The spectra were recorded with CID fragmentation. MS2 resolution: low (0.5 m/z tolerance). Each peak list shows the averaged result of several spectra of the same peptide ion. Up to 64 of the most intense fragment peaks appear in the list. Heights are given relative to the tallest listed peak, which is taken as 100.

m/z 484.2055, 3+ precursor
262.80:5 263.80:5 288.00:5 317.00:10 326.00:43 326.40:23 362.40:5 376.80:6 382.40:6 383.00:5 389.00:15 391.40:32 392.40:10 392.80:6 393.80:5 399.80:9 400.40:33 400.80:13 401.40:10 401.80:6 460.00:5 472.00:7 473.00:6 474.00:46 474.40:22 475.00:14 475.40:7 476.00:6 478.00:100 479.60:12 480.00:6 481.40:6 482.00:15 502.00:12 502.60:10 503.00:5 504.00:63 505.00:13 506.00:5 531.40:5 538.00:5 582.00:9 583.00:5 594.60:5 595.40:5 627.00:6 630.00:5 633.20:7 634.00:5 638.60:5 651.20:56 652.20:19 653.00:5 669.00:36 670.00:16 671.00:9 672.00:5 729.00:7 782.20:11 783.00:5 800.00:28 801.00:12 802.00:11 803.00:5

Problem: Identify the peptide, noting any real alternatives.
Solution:
1) MMSMGMMFDTIR - firm

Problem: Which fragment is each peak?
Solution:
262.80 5 b2
263.80 5 ?
288.00 5 y2
317.00 10 ?
326.00 43 b6-H2O 2+ or y5 2+
326.40 23 ?
362.40 5 ?
376.80 6 ?
382.40 6 ?
383.00 5 ?
389.00 15 y3
391.40 32 y6 2+ or b7-H2O 2+
392.40 10 ?
392.80 6 ?
393.80 5 ?
399.80 9 ?
400.40 33 b7 2+
400.80 13 ?
401.40 10 ?
401.80 6 ?
460.00 5 ?
472.00 7 ?
473.00 6 ?
474.00 46 b8 2+
474.40 22 ?
475.00 14 ?
475.40 7 ?
476.00 6 ?
478.00 100 parent-H2O 3+
479.60 12 ?
480.00 6 ?
481.40 6 ?
482.00 15 ?
502.00 12 ?
502.60 10 ?
503.00 5 ?
504.00 63 y4
505.00 13 y4 isotope
506.00 5 ?
531.40 5 ?
538.00 5 b5
582.00 9 b10 2+
583.00 5 ?
594.60 5 y10 2+
595.40 5 ?
627.00 6 ?
630.00 5 ?
633.20 7 ?
634.00 5 ?
638.60 5 ?
651.20 56 y5
652.20 19 y5 isotope
653.00 5 ?
669.00 36 b6
670.00 16 b6 isotope
671.00 9 ?
672.00 5 ?
729.00 7 ?
782.20 11 y6
783.00 5 ?
800.00 28 b7
801.00 12 b7 isotope
802.00 11 ?
803.00 5 ?

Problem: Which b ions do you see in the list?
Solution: b2, b5, b6, b7, b8 and b10.

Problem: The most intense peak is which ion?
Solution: The peak at m/z 478.00 is assigned to parent-H2O 3+, which represents the whole peptide after loss of water.

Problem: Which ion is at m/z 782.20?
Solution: The peak at m/z 782.20 is assigned to y6, which represents the last 6 residues (MFDTIR), charge 1+.

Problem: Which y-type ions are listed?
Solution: y2, y3, y4, y5, y6 and y10.